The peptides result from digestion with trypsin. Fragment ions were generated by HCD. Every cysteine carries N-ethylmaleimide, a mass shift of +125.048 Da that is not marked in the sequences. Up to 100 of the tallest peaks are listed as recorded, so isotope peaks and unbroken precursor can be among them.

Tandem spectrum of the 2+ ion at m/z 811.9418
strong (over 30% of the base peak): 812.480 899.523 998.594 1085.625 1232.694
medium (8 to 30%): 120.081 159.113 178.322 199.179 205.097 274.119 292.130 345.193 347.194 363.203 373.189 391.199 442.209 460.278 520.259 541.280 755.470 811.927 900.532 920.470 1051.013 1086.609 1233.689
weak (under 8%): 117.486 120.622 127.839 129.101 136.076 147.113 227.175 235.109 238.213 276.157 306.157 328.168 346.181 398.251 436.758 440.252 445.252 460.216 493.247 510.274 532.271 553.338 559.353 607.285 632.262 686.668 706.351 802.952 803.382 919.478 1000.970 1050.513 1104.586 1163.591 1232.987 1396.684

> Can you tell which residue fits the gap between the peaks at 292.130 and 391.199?
Difference 99.069, in line with valine (V) (residue mass 99.068).

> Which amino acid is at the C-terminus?
K, lysine.

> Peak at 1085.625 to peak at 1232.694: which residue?
Subtraction gives 147.069, which matches the residue mass of phenylalanine (F) (147.068).

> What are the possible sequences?
FGSVFSVSGPVVIAEK - high

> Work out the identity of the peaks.
120.081 imm F | 129.101 y1-H2O | 147.113 y1 | 205.097 b2 | 235.109 internal FS | 274.119 b3-H2O | 276.157 y2 | 292.130 b3 | 347.194 y3 | 363.203 a4 | 373.189 b4-H2O | 391.199 b4 | 460.278 y4 | 520.259 b5-H2O | 559.353 y5 | 607.285 b6-H2O | 755.470 y7 | 899.523 y9 | 900.532 y9 M+1 | 998.594 y10 | 1085.625 y11 | 1232.694 y12 | 1233.689 y12 M+1